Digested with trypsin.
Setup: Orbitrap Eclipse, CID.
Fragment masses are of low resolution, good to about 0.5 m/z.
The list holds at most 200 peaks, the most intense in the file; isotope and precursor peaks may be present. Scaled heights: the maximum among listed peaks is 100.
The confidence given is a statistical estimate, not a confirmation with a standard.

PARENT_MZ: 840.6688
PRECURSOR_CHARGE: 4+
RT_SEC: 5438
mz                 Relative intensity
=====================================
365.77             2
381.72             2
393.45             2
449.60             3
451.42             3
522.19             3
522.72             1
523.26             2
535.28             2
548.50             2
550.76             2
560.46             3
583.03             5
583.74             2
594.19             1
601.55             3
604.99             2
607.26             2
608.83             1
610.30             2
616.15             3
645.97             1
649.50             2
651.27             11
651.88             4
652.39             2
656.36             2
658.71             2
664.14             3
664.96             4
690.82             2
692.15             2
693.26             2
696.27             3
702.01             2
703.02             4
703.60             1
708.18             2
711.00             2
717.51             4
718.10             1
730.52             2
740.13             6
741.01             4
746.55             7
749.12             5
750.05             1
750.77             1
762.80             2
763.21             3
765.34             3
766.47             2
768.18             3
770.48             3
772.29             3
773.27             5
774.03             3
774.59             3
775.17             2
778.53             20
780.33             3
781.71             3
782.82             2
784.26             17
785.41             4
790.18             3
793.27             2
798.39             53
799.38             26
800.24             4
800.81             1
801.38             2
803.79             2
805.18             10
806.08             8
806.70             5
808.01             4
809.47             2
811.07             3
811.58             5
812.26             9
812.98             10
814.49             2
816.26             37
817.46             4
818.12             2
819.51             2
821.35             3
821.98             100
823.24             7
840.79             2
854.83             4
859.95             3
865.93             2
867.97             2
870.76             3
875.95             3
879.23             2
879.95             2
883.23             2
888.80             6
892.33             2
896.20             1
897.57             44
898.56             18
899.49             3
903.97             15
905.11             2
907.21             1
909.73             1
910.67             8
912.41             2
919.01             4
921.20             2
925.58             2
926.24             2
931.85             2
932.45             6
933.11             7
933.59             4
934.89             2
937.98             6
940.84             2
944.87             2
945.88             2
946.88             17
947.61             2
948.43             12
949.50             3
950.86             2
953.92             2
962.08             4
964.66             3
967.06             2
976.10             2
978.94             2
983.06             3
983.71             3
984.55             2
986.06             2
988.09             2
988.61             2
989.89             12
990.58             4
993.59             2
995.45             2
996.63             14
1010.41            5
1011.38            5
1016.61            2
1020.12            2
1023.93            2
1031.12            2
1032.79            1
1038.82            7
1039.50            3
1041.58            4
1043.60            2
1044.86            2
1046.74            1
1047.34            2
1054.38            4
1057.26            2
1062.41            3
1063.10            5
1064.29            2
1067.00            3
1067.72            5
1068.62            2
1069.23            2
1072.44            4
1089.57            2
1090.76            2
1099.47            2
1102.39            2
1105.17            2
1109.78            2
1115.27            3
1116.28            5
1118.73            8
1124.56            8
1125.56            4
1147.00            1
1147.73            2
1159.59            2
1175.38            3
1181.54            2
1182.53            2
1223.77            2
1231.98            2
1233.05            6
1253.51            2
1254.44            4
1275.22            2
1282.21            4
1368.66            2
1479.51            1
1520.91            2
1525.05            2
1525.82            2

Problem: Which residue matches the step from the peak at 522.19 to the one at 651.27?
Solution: gap=129.08; residue=glutamate (E); residue mass=129.04

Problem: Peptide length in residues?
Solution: A total of 26 residues.

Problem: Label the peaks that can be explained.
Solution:
522.19,y4
651.27,y5 +E
798.39,y6 +F
897.57,y7 +V
1124.56,y9 +NL
805.18,y18(3+)
948.43,b8
996.63,b15(2+)
784.26,b18(3+) +DEN
821.98,b19(3+) +L
903.97,b21(3+) +VF
946.88,b22(3+) +E
989.89,b23(3+) +E
780.33,y6-H2O
1099.47,b10-NH3
799.38,y6 isotope
898.56,y7 isotope
949.50,b8 isotope
1125.56,y9 isotope

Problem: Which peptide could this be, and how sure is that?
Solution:
#1 LMHPQPEDPAK[TMTpro]ESVQDENLVFEEFAR (0.99)